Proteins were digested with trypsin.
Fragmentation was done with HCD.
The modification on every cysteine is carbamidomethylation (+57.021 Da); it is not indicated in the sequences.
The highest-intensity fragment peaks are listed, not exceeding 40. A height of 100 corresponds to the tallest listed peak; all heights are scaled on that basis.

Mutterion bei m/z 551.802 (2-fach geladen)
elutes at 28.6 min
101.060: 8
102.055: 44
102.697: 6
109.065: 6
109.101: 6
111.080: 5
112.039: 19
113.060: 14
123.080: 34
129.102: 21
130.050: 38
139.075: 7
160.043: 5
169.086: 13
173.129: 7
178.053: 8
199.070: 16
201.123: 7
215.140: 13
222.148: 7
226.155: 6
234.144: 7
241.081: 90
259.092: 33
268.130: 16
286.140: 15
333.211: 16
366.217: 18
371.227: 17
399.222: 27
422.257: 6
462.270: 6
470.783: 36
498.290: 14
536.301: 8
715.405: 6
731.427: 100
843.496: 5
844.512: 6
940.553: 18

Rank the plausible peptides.
[Acetyl]-SEIPSTIVSK (confidence 0.98)

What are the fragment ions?
102.055 (a1), 129.102 (y1-H2O), 130.050 (b1), 215.140 (internal TI), 234.144 (y2), 241.081 (b2-H2O), 259.092 (b2), 268.130 (internal PST-H2O), 286.140 (internal PST), 333.211 (y3), 366.217 (y7^2), 399.222 (internal IPST), 498.290 (internal PSTIV), 731.427 (y7), 844.512 (y8)

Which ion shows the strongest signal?
Ion y7 is the peak at m/z 731.427: the last 7 residues (PSTIVSK), charge 1+.